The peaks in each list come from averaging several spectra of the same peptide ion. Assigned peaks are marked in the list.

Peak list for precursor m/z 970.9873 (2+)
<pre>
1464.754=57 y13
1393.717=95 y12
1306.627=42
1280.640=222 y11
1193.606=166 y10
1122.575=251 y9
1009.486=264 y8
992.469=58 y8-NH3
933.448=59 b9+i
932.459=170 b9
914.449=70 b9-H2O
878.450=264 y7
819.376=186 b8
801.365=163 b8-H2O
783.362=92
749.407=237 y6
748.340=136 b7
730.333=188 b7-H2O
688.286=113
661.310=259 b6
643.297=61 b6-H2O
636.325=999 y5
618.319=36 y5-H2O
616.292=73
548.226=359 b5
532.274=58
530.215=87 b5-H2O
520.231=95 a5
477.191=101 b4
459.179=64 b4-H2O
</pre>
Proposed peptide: EAEFALSALMEIPTQYK
Assignment confidence: 0.99
Modifications: none; Formula: C88H137N19O28S; Theoretical neutral mass: 1939.9601 Da; Share of listed intensity explained: 92%; Bonds covered: 9 of 16; Order not fixed by the main ion series: E1-F4, P13-K17

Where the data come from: Species: Zea mays. How were the ions fragmented? By CID.